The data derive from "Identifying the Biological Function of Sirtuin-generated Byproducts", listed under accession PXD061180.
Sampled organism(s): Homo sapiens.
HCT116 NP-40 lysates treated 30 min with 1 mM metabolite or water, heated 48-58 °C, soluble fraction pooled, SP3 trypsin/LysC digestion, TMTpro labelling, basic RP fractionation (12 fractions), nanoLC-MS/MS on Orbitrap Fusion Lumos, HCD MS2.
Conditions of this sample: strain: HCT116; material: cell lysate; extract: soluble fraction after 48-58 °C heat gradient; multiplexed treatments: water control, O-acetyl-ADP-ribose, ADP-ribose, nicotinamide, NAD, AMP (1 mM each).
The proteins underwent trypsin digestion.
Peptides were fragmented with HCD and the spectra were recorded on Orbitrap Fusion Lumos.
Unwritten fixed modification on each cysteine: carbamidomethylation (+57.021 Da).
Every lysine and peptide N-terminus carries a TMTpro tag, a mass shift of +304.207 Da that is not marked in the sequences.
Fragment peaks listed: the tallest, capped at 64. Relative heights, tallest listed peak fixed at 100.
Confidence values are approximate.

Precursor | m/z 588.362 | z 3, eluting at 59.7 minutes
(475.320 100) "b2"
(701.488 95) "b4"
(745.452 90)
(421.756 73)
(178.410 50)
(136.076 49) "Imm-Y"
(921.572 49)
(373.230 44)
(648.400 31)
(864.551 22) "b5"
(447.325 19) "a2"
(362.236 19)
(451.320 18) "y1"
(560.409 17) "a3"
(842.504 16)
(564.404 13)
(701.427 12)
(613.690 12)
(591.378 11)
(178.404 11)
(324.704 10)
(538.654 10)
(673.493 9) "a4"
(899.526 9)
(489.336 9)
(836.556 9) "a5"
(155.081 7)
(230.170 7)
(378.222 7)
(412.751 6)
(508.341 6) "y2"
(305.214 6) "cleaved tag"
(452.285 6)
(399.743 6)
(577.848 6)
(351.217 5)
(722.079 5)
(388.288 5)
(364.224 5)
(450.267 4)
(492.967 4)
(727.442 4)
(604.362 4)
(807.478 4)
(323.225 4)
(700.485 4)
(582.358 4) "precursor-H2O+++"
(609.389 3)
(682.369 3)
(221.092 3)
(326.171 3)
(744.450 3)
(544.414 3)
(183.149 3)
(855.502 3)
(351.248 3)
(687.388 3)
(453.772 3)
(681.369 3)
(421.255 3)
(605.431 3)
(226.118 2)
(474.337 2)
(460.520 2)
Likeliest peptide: AVLLYEYVGK [leaning, 80%]
Precursor neutral mass: 1762.064 Da